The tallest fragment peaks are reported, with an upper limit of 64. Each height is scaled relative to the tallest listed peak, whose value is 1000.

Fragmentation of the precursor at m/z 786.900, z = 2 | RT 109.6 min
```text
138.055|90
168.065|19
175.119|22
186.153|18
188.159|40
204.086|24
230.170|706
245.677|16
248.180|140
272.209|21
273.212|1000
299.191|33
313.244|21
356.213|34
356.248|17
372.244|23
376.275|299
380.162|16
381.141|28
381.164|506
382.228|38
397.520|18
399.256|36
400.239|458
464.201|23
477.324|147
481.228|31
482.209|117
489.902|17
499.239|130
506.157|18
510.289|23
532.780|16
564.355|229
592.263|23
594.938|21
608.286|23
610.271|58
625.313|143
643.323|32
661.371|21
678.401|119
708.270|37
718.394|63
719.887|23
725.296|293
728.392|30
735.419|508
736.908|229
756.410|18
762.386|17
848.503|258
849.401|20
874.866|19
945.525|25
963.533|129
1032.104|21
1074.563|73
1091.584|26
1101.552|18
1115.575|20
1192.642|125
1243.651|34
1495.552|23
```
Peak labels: 376.275 -> y1 +K[TMT6plex]; 477.324 -> y2 +T; 564.355 -> y3 +S; 678.401 -> y4 +N; 735.419 -> y5 +G; 848.503 -> y6 +L; 963.533 -> y7 +D; 1091.584 -> y8 +Q; 1192.642 -> y9 +T; 381.164 -> b1 +[TMT6plex]-C[Trioxidation]; 482.209 -> b2 +T; 610.271 -> b3 +Q; 725.296 -> b4 +D; 661.371 -> y4-NH3; 718.394 -> y5-NH3; 945.525 -> y7-H2O; 1074.563 -> y8-NH3; 464.201 -> b2-H2O; 592.263 -> b3-H2O; 708.270 -> b4-NH3; 230.170 -> whole tag
First choice: [TMT6plex]-C[Trioxidation]TQDLGNSTK[TMT6plex], 90%
Modifications: a TMT 6/10/11-plex tag on the N-terminus, trioxidation on C1 and a TMT 6/10/11-plex tag on K10
Matched intensity: 55%
Cleavages seen: 9 of 9
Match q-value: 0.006
Protein: Talin-1 (TLN1, Q9Y490)
Protein positions: 1087-1096
Precursor neutral mass: 1571.785 Da
Residues the ladder does not order: none

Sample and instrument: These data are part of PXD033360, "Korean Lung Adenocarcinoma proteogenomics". The sample was sourced from Homo sapiens. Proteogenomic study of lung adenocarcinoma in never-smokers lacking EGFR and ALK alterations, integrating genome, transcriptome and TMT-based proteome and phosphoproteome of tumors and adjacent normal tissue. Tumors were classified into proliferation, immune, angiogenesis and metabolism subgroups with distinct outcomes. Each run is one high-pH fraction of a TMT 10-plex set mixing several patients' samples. The sample: material: lung tissue; clinical group: never-smoker lung adenocarcinoma without EGFR or ALK alteration; extract: tryptic peptides, high-pH reversed-phase fraction, global proteome; fraction: 1. Enzyme used for proteolysis: trypsin. Setup: Q Exactive, HCD.